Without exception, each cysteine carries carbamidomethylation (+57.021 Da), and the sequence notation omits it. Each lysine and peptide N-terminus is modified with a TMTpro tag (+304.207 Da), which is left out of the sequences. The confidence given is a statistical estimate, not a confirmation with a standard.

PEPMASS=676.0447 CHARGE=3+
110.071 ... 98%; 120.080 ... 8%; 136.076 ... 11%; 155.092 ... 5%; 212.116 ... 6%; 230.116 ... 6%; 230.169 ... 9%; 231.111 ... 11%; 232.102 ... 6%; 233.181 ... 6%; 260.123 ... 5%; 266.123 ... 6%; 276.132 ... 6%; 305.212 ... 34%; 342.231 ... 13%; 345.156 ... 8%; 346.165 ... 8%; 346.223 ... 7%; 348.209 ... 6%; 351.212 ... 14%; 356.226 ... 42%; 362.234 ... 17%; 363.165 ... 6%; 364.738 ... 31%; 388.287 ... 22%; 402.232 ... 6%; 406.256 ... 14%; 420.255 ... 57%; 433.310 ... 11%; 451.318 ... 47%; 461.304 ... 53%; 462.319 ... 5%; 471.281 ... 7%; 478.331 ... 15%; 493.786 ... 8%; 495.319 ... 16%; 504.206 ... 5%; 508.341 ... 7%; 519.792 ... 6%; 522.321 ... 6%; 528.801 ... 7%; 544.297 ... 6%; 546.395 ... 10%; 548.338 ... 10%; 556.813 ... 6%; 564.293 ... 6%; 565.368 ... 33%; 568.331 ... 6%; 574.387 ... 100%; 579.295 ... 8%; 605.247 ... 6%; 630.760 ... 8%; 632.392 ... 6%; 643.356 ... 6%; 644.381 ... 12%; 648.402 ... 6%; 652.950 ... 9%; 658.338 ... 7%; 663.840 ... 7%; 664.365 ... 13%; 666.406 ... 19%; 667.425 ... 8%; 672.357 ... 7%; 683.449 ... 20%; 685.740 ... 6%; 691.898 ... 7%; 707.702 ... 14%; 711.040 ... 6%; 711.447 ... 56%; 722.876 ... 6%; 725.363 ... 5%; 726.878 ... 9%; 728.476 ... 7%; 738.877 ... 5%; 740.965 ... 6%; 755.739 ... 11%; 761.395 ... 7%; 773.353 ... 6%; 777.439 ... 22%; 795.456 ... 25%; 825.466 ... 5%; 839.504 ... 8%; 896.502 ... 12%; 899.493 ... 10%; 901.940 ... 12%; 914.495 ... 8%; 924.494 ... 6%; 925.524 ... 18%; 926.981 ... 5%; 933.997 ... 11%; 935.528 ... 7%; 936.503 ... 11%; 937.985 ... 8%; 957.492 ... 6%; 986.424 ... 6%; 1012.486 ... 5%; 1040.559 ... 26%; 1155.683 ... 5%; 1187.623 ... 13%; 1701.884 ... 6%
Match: GVLHQFSGTETNK (confident, 99%)
Chemical formula: C77[13C]14H146N20[15N]4O27
Calculated mass: 2025.1140 Da
Intensity explained: 59%
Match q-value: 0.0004
Protein match: Adenylate kinase 4, mitochondrial (AK4, P27144)
Protein positions: 189-201
Order not shown by the fragments: S7-G8
Fragment matches: {"immonium H": 110.071, "immonium F": 120.080, "int. HQ": 266.123, "int. QF": 276.132, "whole tag": 305.212, "int. QFS-H2O": 345.156, "b4++": 356.226, "b1": 362.234, "int. QFS": 363.165, "b5++": 420.255, "a2": 433.310, "y1": 451.318, "b2": 461.304, "b6++": 493.786, "b7-NH3++": 528.801, "a3": 546.395, "y2-NH3": 548.338, "b8-H2O++": 556.813, "y2": 565.368, "b3": 574.387, "y3-H2O": 648.402, "y9++": 658.338, "y3": 666.406, "b10-NH3++": 672.357, "a4": 683.449, "b4": 711.447, "b11-NH3++": 722.876, "y10++": 726.878, "y4-H2O": 777.439, "y4": 795.456, "b5": 839.504, "y5": 896.502, "y6-NH3": 936.503, "y7": 1040.559, "y8": 1187.623}

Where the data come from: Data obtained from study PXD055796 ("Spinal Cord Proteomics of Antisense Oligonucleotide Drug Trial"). Origin (species): Homo sapiens. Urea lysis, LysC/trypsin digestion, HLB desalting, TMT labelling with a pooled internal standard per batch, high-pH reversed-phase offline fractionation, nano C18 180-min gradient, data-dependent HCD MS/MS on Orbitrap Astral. The sample: run type: fraction series; material: spinal cord tissue; extract: high-pH reversed-phase peptide fraction; fraction: 05. Digest: trypsin. Which instrument and fragmentation? Orbitrap Astral and HCD.